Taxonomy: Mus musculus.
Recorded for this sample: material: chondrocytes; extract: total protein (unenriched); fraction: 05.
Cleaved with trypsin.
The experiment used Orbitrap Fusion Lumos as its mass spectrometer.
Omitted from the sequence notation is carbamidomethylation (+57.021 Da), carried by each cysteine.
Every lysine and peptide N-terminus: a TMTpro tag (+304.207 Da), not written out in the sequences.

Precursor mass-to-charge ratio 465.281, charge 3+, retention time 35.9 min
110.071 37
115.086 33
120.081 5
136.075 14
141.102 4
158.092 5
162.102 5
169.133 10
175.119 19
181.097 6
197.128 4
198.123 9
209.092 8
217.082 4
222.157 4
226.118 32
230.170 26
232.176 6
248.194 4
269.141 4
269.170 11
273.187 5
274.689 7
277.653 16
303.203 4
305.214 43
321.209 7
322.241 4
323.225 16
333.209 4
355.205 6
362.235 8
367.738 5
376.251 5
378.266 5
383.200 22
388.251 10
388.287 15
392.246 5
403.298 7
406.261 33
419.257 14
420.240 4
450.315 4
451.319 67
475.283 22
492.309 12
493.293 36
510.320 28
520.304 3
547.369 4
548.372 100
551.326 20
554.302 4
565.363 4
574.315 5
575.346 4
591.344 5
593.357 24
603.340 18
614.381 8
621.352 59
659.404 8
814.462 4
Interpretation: TSQPQPK
Certainty: probable, 85%
Other candidates: none
Theoretical neutral mass: 1392.8222 Da; Intensity explained: 50%; Backbone bonds with an ion: 5 of 6; Order taken from the database: P4-Q5
Fragment assignments: internal QP-28 = 198.123, internal QP = 226.118, y2(2+) = 274.689, cleaved tag = 305.214, a1 = 378.266, b1 = 406.261, y1 = 451.319, b2-18 = 475.283, b2 = 493.293, y2 = 548.372, a3 = 593.357, b3-18 = 603.340, b3 = 621.352, y3-17 = 659.404